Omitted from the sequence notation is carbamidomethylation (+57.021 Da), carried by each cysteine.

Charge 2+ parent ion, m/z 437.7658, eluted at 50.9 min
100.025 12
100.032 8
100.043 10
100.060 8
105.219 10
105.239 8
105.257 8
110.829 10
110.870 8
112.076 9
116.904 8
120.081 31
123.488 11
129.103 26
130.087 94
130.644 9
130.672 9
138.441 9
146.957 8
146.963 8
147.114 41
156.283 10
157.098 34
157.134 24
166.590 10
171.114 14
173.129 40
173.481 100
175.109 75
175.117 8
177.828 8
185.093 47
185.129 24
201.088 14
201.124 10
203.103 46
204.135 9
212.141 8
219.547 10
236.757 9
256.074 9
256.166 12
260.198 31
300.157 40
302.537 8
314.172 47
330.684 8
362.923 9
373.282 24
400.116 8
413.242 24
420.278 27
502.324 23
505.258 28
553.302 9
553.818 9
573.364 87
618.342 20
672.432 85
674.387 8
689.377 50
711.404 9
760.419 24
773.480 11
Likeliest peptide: TTVAELLK
Assignment confidence: 99%
Modifications: none
Elemental formula: C39H71N9O13
Calculated mass: 873.5171 Da
Precursor error: -0.1 ppm
Cleavages seen: 7 of 7
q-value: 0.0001
Measured neutral mass: 873.517 Da
Stretches of unproven order: none
Explained peaks: y1 = 147.114 | y2 = 260.198 | y3 = 373.282 | y4 = 502.324 | y5 = 573.364 | y6 = 672.432 | y7 = 773.480 | b2 = 203.103 | y1-H2O = 129.103 | y1-NH3 = 130.087 | b2-H2O = 185.093 | a2 = 175.109 | internal VAE = 300.157 | internal AEL = 314.172 | internal VAEL = 413.242
Likely also present: LAALCGLR/2 at m/z 437.25, with b2 = 185.129 | b3 = 256.166 | y4 = 505.258 | y5 = 618.342 | y6 = 689.377 | y7 = 760.419

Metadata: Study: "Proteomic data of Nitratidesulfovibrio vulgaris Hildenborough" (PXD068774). Species sampled: Nitratidesulfovibrio vulgaris str. Hildenborough. Sample details: strain: Hildenborough DSM 644; material: whole cell pellet; treatment: no sulfamethoxazole; dose: 0 µM; medium: hydrogen, acetate, sulfate; time: day 31, late stationary phase; extract: tryptic digest of crude extract. Cleaved with trypsin. Fragmentation by HCD; spectra measured on Orbitrap Fusion.